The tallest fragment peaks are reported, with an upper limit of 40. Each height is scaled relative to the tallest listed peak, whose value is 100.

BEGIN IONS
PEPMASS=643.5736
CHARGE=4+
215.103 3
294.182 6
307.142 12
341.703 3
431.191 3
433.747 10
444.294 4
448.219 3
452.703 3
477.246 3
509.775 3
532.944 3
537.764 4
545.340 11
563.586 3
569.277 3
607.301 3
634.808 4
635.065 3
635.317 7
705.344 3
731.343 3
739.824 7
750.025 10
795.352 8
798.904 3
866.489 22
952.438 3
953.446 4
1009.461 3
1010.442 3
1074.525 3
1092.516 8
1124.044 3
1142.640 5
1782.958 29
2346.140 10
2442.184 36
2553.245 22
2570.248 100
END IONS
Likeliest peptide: no confident match
Precursor neutral mass: 2570.265 Da

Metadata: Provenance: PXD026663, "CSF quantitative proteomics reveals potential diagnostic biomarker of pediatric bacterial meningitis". The material is from Homo sapiens. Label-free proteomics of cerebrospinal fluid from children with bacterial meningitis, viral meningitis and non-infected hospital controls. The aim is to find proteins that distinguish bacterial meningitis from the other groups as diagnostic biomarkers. Sample conditions: material: cerebrospinal fluid. Proteins were subjected to digestion with trypsin. Instrument for these spectra: Q Exactive. Peaks come from MaxQuant's processed lists, in which most multiply charged fragments are given as 1+.